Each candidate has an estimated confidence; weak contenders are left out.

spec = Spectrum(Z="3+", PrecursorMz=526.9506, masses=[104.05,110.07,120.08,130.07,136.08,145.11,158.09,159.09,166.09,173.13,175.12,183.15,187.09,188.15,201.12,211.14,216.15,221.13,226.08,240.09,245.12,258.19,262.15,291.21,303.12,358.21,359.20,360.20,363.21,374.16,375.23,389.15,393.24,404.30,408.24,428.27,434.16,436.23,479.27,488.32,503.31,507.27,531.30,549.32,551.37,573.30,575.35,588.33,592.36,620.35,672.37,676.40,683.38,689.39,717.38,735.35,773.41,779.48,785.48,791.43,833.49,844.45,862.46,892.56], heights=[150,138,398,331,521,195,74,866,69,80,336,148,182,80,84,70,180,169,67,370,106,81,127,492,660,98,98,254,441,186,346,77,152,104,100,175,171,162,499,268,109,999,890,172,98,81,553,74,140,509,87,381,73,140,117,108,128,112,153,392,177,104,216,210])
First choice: [+144.1021]-AFPAWADTSILSR [0.99]
Monoisotopic mass: 1577.8324 Da
Mass error: -1.5 ppm
Intensity explained: 44%
Protein's organism: Mus musculus
Precursor neutral mass: 1577.830 Da
Order taken from the database: P3-A4
Annotated peaks: immonium F (120.08) | cleaved tag (145.11) | y1-NH3 (158.09) | immonium W (159.09) | internal SI-CO (173.13) | y1 (175.12) | a1 (188.15) | internal SI (201.12) | b1 (216.15) | y2-NH3 (245.12) | y2 (262.15) | y3-NH3 (358.21) | b2 (363.21) | y3 (375.23) | y4 (488.32) | a4 (503.31) | b4 (531.30) | y5 (575.35) | y6 (676.40) | a5 (689.39) | b5 (717.38) | y7-H2O (773.41) | y7 (791.43) | y8-H2O (844.45) | y8 (862.46)

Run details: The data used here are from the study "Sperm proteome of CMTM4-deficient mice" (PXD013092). Sample: Mus musculus. Sample conditions: material: sperm; itraq mix: Cmtm4 knockout and wild type. The digestion used trypsin. Analysis was carried out on Q Exactive.